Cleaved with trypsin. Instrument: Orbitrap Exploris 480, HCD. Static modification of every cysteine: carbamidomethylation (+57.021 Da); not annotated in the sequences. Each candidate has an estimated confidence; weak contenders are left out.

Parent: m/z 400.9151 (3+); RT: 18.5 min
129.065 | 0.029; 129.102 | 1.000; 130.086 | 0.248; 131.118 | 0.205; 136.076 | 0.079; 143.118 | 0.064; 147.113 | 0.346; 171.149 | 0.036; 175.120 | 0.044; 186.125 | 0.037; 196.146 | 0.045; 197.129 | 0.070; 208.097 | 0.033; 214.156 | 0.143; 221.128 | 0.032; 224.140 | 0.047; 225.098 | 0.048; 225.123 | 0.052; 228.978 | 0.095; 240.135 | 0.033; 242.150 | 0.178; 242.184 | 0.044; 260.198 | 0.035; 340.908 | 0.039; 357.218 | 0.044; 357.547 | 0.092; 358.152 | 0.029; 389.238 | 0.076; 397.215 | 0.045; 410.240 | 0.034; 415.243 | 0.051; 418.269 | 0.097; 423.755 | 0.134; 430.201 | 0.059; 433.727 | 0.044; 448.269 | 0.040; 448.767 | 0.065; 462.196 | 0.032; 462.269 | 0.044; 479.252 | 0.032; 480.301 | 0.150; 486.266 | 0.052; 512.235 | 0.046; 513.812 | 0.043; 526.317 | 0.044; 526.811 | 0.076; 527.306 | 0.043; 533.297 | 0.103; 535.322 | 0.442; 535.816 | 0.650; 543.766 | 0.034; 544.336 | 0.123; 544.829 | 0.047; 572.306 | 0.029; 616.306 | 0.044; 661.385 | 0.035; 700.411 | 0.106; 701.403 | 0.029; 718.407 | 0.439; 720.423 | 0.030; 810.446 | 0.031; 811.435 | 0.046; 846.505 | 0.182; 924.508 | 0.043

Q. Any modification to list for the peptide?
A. Modifications to report: none.

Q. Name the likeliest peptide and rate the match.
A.
  IQIKGKDGTIK (very strong)

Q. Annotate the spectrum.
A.
129.102,y1-H2O
130.086,y1-NH3
147.113,y1
186.125,internal-KG
214.156,a2
224.140,b2-H2O
225.123,b2-NH3
242.150,b2
260.198,y2
415.243,y8-NH3²⁺
418.269,y4
423.755,y8²⁺
462.269,b9-H2O²⁺
480.301,y9²⁺
533.297,y5
535.322,y10-H2O²⁺
535.816,y10-NH3²⁺
544.336,y10²⁺
661.385,y6
700.411,y7-H2O
718.407,y7
846.505,y8
924.508,b9-NH3

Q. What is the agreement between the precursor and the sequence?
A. The computed m/z is 400.9152; the error is therefore -0.3 ppm.

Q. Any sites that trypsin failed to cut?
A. The enzyme failed to cut after K4 and K6, giving a count of 2.

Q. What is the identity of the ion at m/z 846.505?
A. The annotation at m/z 846.505 is y8, which stands for the last 8 residues (KGKDGTIK), charge 1+.